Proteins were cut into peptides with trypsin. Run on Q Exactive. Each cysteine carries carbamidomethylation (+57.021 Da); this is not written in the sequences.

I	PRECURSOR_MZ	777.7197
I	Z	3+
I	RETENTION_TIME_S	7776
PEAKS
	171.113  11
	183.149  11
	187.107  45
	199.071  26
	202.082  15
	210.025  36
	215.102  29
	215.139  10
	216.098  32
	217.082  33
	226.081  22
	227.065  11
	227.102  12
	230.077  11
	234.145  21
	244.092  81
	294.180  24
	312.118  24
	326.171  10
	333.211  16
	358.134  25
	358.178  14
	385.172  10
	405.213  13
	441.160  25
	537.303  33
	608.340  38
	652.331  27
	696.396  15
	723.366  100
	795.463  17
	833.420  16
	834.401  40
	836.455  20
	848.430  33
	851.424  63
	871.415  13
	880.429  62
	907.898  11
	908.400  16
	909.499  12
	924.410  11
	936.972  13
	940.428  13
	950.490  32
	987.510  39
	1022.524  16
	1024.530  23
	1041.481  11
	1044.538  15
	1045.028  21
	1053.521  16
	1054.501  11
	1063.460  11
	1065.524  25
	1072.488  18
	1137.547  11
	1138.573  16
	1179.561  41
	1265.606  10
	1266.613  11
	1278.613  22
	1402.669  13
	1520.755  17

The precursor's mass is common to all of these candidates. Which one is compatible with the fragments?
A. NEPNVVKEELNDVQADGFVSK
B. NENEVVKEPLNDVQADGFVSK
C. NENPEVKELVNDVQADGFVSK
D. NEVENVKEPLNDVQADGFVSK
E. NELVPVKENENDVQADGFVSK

Choice C (NENPEVKELVNDVQADGFVSK). Matches (b and y ions) = 12 for A, 14 for B, 18 for C, 12 for D and 13 for E.

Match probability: 99%
Assignments:
mz,ion
723.366,y7
244.092,b2
851.424,y8
187.107,internal-VS
1179.561,y11
834.401,y8-NH3
987.510,y18(2+)
537.303,y5
216.098,a2
950.490,y9
215.102,internal-DV
652.331,y6
1065.524,y10
358.134,b3
226.081,b2-H2O
1278.613,y12
234.145,y2
1520.755,y14
333.211,y3
833.420,y8-H2O
1053.521,b9
1044.538,y19(2+)
202.082,internal-ND-CO
940.428,b8
227.102,internal-PE
1266.613,b11
227.065,b2-NH3
230.077,internal-ND
326.171,internal-PEV